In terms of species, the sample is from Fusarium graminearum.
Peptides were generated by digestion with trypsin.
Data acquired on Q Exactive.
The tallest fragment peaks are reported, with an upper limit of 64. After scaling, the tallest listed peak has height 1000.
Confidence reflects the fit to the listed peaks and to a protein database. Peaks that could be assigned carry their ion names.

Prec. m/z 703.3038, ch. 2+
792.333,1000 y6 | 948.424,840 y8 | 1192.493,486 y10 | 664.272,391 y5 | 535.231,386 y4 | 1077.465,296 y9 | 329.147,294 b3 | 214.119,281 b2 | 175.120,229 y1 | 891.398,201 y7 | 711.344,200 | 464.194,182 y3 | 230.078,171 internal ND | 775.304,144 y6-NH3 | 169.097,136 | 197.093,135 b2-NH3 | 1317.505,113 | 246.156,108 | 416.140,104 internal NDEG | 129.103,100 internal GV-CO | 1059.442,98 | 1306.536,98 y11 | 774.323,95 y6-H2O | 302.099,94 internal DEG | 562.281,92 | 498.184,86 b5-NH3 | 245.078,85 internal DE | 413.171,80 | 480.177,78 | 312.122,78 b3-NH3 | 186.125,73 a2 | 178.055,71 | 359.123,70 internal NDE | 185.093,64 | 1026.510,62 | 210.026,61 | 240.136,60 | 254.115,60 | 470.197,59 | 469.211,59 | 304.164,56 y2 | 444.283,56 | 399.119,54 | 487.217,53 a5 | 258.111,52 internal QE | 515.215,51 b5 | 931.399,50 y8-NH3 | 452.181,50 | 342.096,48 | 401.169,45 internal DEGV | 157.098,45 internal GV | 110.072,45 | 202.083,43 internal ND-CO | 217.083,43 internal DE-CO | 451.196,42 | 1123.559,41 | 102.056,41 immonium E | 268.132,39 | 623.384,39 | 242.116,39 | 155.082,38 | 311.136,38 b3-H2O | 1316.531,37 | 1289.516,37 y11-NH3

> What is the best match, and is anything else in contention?
#1 VNDEGVQEAC[Carbamidomethyl]ER [99%]